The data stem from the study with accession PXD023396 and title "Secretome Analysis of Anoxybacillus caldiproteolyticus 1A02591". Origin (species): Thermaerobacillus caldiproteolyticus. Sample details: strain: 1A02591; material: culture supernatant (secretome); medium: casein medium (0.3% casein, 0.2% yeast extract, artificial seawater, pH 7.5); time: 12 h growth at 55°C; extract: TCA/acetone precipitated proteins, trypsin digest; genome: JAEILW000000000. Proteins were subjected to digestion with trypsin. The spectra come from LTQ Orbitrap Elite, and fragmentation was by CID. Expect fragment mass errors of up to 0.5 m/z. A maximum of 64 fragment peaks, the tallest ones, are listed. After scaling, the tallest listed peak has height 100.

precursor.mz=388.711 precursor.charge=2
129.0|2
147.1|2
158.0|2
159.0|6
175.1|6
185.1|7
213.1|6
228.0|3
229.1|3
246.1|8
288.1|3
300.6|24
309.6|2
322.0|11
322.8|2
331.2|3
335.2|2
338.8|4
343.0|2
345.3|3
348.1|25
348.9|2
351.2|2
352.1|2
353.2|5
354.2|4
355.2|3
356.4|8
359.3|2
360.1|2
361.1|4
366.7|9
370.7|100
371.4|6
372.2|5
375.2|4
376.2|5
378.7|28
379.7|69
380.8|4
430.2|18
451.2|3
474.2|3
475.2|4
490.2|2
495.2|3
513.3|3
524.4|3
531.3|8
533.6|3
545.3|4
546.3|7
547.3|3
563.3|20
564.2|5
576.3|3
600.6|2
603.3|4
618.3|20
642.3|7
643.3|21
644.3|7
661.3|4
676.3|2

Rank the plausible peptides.
ASSGIDVK
Conf.: high

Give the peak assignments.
[(147.1, "y1"), (159.0, "b2"), (300.6, "y6-H2O++"), (361.1, "y3"), (379.7, "p-H2O++"), (474.2, "y4"), (531.3, "y5"), (618.3, "y6")]

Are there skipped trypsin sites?
No, none.